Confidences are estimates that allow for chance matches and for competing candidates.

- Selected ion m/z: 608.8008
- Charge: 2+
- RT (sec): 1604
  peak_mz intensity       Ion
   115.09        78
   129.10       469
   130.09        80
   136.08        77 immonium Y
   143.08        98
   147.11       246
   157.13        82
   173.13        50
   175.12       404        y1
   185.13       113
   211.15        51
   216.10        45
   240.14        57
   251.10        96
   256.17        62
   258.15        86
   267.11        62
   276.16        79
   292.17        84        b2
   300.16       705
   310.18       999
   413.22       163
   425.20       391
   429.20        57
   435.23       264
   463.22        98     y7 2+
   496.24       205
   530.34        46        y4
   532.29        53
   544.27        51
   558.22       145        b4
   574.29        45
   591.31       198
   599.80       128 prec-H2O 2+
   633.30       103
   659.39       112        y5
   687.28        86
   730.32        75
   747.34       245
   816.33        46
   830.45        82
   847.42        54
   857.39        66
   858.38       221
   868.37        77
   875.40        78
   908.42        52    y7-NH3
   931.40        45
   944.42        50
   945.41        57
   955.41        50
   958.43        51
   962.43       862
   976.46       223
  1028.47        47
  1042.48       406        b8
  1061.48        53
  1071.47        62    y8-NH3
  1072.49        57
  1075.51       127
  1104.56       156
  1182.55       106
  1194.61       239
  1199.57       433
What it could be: {"KYEDEINKR and a sodium ion in place of a proton (+21.982 Da), position not fixed by the fragments": "90%"}

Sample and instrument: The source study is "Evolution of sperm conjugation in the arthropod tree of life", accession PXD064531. The digesting enzyme was trypsin. Instrument for these spectra: Orbitrap Fusion Lumos.